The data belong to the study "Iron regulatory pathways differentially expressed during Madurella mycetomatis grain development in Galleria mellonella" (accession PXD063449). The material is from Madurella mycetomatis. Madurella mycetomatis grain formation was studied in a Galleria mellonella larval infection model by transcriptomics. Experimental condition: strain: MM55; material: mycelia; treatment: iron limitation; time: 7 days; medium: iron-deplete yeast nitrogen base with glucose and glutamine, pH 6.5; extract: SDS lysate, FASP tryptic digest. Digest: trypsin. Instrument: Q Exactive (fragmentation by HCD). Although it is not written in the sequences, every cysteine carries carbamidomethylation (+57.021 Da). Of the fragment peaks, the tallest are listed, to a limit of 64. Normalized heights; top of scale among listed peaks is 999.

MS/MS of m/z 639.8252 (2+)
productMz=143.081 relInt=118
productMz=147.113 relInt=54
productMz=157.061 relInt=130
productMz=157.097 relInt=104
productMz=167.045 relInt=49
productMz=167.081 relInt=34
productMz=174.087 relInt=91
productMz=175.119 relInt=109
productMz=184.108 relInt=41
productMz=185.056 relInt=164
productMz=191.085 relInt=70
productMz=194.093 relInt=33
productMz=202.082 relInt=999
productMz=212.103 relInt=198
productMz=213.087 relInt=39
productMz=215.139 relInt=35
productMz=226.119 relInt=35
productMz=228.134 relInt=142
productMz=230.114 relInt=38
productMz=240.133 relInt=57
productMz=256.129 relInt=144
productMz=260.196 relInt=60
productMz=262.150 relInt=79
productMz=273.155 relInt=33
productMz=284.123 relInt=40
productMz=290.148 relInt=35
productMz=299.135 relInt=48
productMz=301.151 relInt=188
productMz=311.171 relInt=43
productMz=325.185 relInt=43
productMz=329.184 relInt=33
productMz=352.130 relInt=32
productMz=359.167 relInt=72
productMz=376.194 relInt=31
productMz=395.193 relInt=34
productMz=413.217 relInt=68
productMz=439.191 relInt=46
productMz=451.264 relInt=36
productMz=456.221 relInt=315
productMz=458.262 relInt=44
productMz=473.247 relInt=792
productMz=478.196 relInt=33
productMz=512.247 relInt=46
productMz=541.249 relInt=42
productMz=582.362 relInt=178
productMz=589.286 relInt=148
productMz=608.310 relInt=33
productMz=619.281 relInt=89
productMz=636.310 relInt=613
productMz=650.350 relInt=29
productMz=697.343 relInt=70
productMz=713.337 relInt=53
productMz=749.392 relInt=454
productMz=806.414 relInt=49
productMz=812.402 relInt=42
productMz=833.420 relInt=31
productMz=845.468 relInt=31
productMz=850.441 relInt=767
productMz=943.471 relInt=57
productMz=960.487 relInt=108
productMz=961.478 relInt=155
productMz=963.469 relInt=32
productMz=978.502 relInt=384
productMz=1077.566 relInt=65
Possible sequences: {"SNVQTLYPNSR": "confident"}
Modified residues: none | Precursor error: -0.4 ppm | Explained intensity: 75% | Bonds covered: 9 of 10 | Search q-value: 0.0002 | Observed mass: 1277.636 Da | Peptide ends: one end was not made by the enzyme | Residues the ladder does not order: S1-N2
What each peak is: {"175.119": "y1", "262.150": "y2", "376.194": "y3", "473.247": "y4", "636.310": "y5", "749.392": "y6", "850.441": "y7", "978.502": "y8", "1077.566": "y9", "202.082": "b2", "301.151": "b3", "359.167": "y3-NH3", "456.221": "y4-NH3", "619.281": "y5-NH3", "833.420": "y7-NH3", "960.487": "y8-H2O", "961.478": "y8-NH3", "185.056": "b2-NH3", "284.123": "b3-NH3", "512.247": "b5-H2O", "174.087": "a2", "273.155": "a3", "184.108": "internal-PN-CO", "212.103": "internal-PN", "215.139": "internal-TL", "228.134": "internal-VQ", "230.114": "internal-QT", "299.135": "internal-PNS", "311.171": "internal-VQT-H2O", "329.184": "internal-VQT"}